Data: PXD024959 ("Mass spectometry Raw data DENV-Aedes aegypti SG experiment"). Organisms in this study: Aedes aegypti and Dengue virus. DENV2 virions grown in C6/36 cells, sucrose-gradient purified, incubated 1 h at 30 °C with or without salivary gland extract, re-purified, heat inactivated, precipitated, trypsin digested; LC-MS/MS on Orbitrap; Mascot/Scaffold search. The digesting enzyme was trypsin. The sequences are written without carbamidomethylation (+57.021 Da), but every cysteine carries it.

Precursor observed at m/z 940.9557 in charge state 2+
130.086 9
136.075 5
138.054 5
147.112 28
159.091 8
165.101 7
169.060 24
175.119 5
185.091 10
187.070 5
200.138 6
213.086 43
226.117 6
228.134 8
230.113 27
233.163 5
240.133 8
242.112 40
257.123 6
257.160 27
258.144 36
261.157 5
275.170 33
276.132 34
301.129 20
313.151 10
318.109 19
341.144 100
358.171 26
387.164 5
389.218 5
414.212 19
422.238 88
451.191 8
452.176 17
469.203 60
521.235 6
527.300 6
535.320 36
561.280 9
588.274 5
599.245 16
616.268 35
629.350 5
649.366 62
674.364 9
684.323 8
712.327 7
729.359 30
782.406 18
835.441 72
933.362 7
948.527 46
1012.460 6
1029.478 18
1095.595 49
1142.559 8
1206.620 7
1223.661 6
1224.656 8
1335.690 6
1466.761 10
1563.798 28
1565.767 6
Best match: (ac)-SGMPDQQFLWNIFQK
Confidence in the match: confident, 99%
Monoisotopic mass: 1879.8927 Da
Source protein: Programmed cell death protein 6 (AaeL_AAEL005910, A0A1S4FBZ3)
Protein positions: 2-16
Measured neutral mass: 1879.897 Da
Peak annotations:
130.086 9 y1-NH3
136.075 5 n/a
138.054 5 n/a
147.112 28 y1
159.091 8 imm W
165.101 7 n/a
169.060 24 b2-H2O
175.119 5 n/a
185.091 10 int PD-CO
187.070 5 b2
200.138 6 int NI-CO
213.086 43 int PD
226.117 6 n/a
228.134 8 int NI
230.113 27 n/a
233.163 5 int FL-CO
240.133 8 n/a
242.112 40 n/a
257.123 6 int QQ
257.160 27 y2-H2O
258.144 36 y2-NH3
261.157 5 int FL
275.170 33 y2
276.132 34 int QF
301.129 20 int WN
313.151 10 n/a
318.109 19 b3
341.144 100 int PDQ
358.171 26 n/a
387.164 5 n/a
389.218 5 int QFL
414.212 19 int LWN
422.238 88 y3
451.191 8 n/a
452.176 17 n/a
469.203 60 int PDQQ
521.235 6 n/a
527.300 6 n/a
535.320 36 y4
561.280 9 int FLWN
588.274 5 n/a
599.245 16 n/a
616.268 35 int PDQQF
629.350 5 n/a
649.366 62 y5
674.364 9 n/a
684.323 8 n/a
712.327 7 n/a
729.359 30 int PDQQFL
782.406 18 y12++
835.441 72 y6
933.362 7 b8
948.527 46 y7
1012.460 6 n/a
1029.478 18 n/a
1095.595 49 y8
1142.559 8 n/a
1206.620 7 y9-NH3
1223.661 6 y9
1224.656 8 y9 isotope
1335.690 6 n/a
1466.761 10 y11
1563.798 28 y12
1565.767 6 n/a